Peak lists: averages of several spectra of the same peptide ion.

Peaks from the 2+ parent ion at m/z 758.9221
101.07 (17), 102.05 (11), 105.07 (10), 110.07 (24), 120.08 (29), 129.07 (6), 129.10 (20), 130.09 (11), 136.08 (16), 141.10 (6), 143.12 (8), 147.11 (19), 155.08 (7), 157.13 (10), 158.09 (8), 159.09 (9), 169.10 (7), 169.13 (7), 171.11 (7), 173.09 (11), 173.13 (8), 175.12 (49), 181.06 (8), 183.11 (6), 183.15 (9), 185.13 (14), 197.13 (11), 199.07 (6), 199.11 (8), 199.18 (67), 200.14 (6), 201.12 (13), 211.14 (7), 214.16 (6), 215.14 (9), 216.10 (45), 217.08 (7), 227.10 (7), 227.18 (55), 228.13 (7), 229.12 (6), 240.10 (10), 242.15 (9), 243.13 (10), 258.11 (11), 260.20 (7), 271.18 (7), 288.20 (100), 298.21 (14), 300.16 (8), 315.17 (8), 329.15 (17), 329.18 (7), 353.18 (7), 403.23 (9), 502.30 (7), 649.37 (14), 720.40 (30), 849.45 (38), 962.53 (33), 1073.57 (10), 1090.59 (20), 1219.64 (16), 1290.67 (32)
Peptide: ILAEQLEAFVDLR
Conf.: confident
Alternative assignments: none close
Modified residues: none | Matched intensity: 67% | Backbone bonds with an ion: 11 of 12 | Protein: DNA-directed RNA polymerase subunit alpha (rpoA, P0A7Z4) | Residues: 223-235 | Species: Escherichia coli | Order not fixed by the main ion series: none
Marked peaks: 288.20 [y2], 199.18 [a2], 227.18 [b2], 175.12 [y1], 849.45 [y7], 962.53 [y8], 1290.67 [y11], 720.40 [y6], 120.08 [immonium F], 1090.59 [y9], 329.15 [internal AEQ], 101.07 [immonium Q], 1219.64 [y10], 649.37 [y5], 185.13 [internal LA], 298.21 [b3], 201.12 [internal DL-CO], 258.11 [internal EQ], 102.05 [immonium E], 243.13 [internal LE], 240.10 [internal EQ-H2O], 1073.57 [y9-NH3], 157.13 [internal LA-CO], 403.23 [y3], 215.14 [internal LE-CO], 242.15 [internal QL], 158.09 [y1-NH3], 271.18 [y2-NH3], 502.30 [y4], 214.16 [internal QL-CO], 229.12 [internal DL]

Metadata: In terms of species, the sample is from Escherichia coli. Fragmentation: HCD.